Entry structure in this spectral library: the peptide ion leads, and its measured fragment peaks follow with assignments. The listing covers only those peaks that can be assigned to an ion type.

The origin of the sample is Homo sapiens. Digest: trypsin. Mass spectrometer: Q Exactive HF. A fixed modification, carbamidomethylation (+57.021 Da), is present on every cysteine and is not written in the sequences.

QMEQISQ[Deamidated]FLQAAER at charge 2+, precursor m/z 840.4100
101.071	91	a1+
120.080	80	imm. F
175.120	376	y1+
232.109	79	a2+
240.099	113	internal-EQ-H2O
242.095	166	b2-H2O+
243.078	120	b2-NH3+
258.108	278	internal-EQ
372.120	152	b3-NH3+
389.148	281	b3+
446.232	90	y4+
499.200	100	b4-H2O+
500.182	117	b4-NH3+
574.297	139	y5+
687.389	93	y6+
831.406	317	p-H2O++
834.444	155	y7+
963.480	138	y8+
1050.523	999	y9+
1163.599	165	y10+
Reliability: very high, 98%